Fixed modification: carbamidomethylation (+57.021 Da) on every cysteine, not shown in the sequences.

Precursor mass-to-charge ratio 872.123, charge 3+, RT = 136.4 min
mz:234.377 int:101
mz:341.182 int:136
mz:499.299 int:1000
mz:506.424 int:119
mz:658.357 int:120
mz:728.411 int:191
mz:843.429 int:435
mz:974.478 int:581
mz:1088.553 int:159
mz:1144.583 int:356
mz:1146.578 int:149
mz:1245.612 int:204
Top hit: TACVLLETPGTLLTGLMDTQPQVR
Conf.: probable, 90%
Modified residues: only the fixed ones | Bond coverage: 7 of 23 | From protein: Putative transcriptional regulator, Crp/Fnr family (Pden_3468, A1B7P5) | Protein positions: 102-125 | Taxon: Paracoccus denitrificans | Observed mass: 2613.347 Da | Order not fixed by the main ion series: T1-L6, E7-L13, G15-L16, T19-Q20, P21-R24
Fragment matches: y4 (499.299), y6 (728.411), y7 (843.429), y8 (974.478), y10 (1144.583), y11 (1245.612), b6 (658.357)

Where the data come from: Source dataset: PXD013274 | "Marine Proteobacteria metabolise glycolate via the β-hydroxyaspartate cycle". The origin of the sample is Paracoccus denitrificans PD1222. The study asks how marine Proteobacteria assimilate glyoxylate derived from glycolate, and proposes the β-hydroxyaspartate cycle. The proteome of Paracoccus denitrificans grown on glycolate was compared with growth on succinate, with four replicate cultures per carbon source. The sample: strain: PD1222; material: cells; time: mid-exponential phase; extract: SDS lysate, tryptic peptides (SP3). Digestion enzyme: trypsin. Instrument of acquisition: Q Exactive.